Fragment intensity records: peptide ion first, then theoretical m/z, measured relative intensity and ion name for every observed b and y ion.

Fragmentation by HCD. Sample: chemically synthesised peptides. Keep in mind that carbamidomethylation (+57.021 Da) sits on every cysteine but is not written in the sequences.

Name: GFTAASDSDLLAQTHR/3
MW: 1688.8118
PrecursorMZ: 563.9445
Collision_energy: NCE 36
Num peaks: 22
175.119 22 y_1
205.097 17 b_2
306.145 12 b_3
306.664 4 y_5 2+
312.178 12 y_2
363.206 4 y_6 2+
413.226 21 y_3
419.748 2 y_7 2+
520.778 4 y_9 2+
541.284 37 y_4
578.291 5 y_10 2+
612.321 100 y_5
621.807 7 y_11 2+
657.326 7 y_12 2+
692.844 3 y_13 2+
725.405 61 y_6
838.489 24 y_7
953.516 14 y_8
1040.548 16 y_9
1155.575 9 y_10
1242.607 9 y_11
1313.644 4 y_12

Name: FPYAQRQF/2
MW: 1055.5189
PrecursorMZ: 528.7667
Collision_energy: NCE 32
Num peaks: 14
166.086 3 y_1
245.128 13 b_2
294.145 1 y_2
382.198 1 b_6 2+
406.706 2 y_6 2+
408.192 2 b_3
450.246 5 y_3
455.233 64 y_7 2+
479.229 2 b_4
578.305 19 y_4
649.342 66 y_5
763.389 1 b_6
812.405 100 y_6
909.458 29 y_7

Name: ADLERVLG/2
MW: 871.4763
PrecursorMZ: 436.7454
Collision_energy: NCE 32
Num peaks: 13
187.071 26 b_2
189.123 12 y_2
288.192 1 y_3
293.153 6 b_5 2+
300.155 3 b_3
343.713 2 y_6 2+
399.229 14 b_7 2+
444.293 27 y_4
573.336 76 y_5
585.299 45 b_5
684.367 28 b_6
686.420 100 y_6
801.446 44 y_7